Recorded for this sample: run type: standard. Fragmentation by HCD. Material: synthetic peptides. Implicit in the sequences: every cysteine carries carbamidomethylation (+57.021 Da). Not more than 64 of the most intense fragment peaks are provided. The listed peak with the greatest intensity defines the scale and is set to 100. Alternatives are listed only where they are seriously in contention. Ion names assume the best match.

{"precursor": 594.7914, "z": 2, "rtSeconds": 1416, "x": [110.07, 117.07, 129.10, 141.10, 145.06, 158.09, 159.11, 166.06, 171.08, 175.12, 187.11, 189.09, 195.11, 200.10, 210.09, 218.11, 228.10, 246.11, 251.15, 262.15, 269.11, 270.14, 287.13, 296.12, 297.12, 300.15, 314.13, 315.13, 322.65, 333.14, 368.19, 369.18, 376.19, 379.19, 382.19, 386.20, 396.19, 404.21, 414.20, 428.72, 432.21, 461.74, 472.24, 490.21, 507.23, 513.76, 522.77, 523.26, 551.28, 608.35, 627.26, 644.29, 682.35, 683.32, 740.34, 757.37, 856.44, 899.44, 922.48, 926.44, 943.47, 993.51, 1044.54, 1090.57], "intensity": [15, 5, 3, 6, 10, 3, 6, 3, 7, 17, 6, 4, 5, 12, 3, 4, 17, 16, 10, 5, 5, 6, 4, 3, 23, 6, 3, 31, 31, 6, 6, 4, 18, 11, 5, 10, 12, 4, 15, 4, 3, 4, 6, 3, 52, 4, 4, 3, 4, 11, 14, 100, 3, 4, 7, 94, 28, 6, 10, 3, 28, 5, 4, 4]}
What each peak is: 175.12 y1 +R | 262.15 y2 +S | 376.19 y3 +N | 507.23 y4 +M | 644.29 y5 +H | 322.65 y5^2+ | 757.37 y6 +L | 379.19 y6^2+ | 856.44 y7 +V | 428.72 y7^2+ | 943.47 y8 +S | 472.24 y8^2+ | 522.77 y9^2+ +T | 551.28 y10^2+ +G | 145.06 b2 +SG | 246.11 b3 +T | 333.14 b4 +S | 432.21 b5 +V | 682.35 b7 +LH | 158.09 y1-17 | 490.21 y4-17 | 627.26 y5-17 | 314.13 y5-17^2+ | 513.76 y9-18^2+ | 228.10 b3-18 | 315.13 b4-18 | 414.20 b5-18 | 117.07 a2 | 218.11 a3 | 404.21 a5 | 159.11 internal-SV-28 | 171.08 internal-TS-18 | 187.11 internal-SV | 189.09 internal-TS | 251.15 internal-LH | 269.11 internal-HM | 382.19 internal-LHM | 110.07 H immonium
Top candidate: SGTSVLHMNSR (99%)
PTMs: none | Elemental formula: C47H81N17O17S | Calculated monoisotopic mass: 1187.5717 Da | Precursor mass error: -2.9 ppm